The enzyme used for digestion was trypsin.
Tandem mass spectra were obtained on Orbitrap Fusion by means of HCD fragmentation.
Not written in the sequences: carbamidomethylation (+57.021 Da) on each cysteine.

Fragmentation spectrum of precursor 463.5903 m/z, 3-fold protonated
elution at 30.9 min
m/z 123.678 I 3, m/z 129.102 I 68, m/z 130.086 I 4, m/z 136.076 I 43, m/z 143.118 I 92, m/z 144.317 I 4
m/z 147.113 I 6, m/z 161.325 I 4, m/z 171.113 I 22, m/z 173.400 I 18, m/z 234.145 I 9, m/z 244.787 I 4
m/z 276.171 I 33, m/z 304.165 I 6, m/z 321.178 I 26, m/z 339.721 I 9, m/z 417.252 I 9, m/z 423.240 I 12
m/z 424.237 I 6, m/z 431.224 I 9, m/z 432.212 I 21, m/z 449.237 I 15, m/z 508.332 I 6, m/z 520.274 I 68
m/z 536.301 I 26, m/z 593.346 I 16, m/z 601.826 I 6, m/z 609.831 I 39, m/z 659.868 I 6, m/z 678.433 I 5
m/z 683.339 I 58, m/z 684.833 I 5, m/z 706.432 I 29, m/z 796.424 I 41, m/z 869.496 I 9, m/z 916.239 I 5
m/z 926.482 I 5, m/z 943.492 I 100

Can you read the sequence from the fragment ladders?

At charge 3+, a precursor m/z of 463.5903 gives a neutral mass of 1387.749 Da.

Stepping through the y ions from the C-terminus, beginning from water plus a proton (19.018):
y1 147.113: +128.095 = K
y2 234.145: +87.032 = S
y3 321.178: +87.033 = S
y4 449.237: +128.059 = Q
y5 520.274: +71.037 = A
y6 683.339: +163.065 = Y
y7 796.424: +113.085 = L/I
y8 943.492: +147.068 = F
MH+ exceeds the last y ion by 445.26, corresponding to residues left unassigned

The b series is read from the N-terminus and starts from a proton (1.007):
b2 171.113: +170.106 = a gap consistent with A + V, or G + L/I
b(n) 593.346: +422.233 = residues left unassigned
b(n) 706.432: +113.086 = L/I
b(n) 869.496: +163.064 = Y

Joining the ladders at b 171.113 and y 943.492: 275.16 = a gap consistent with F + K

Result: [170.106][275.16]FLYAQSSK, incomplete where a mass is shown. Any L could be I.

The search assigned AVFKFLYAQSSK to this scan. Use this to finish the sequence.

170.106 = AV (calculated 170.106)
275.16 = FK (calculated 275.163)
Whole peptide: calculated 1387.750 Da, measured 1387.749.

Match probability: 0.99
Assigned peaks: {"y1": 147.113, "y2": 234.145, "y3": 321.178, "y4": 449.237, "y5": 520.274, "y6": 683.339, "y7": 796.424, "y8": 943.492, "y9²⁺": 536.301, "y10²⁺": 609.831, "b2": 171.113, "b5": 593.346, "b6": 706.432, "b7": 869.496, "y1-H2O": 129.102, "y1-NH3": 130.086, "y4-H2O": 431.224, "y4-NH3": 432.212, "a2": 143.118, "a6": 678.433, "internal-FK": 276.171, "internal-FKF": 423.240, "imm. Y": 136.076}